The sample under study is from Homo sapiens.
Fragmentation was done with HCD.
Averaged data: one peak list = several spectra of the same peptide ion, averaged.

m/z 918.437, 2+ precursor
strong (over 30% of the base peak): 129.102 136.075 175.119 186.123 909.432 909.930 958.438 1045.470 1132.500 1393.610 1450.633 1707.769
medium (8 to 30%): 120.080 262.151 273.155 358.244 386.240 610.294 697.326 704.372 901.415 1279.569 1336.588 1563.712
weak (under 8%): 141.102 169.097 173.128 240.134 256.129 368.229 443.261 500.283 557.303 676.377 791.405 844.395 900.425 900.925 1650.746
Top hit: KGSLGGGFSSGGFSGGSFSR, 99%
Mods: none; Elemental formula: C79H118N24O27; Theoretical neutral mass: 1834.8598 Da; Intensity explained: 87%; Bond coverage: 16 of 19
Annotation: F immonium at 120.080 | b2-NH3 at 169.097 | y1 at 175.119 | b2 at 186.123 | b3-NH3 at 256.129 | y2 at 262.151 | b3 at 273.155 | a4 at 358.244 | b4-H2O at 368.229 | b4 at 386.240 | b5 at 443.261 | b6 at 500.283 | b7 at 557.303 | y6 at 610.294 | a8 at 676.377 | y7 at 697.326 | b8 at 704.372 | b9 at 791.405 | y8 at 844.395 | y9 at 901.415 | prec-H2O^2+ at 909.432 | prec-NH3^2+ at 909.930 | y10 at 958.438 | y11 at 1045.470 | y12 at 1132.500 | y13 at 1279.569 | y14 at 1336.588 | y15 at 1393.610 | y16 at 1450.633 | y17 at 1563.712 | y18 at 1650.746 | y19 at 1707.769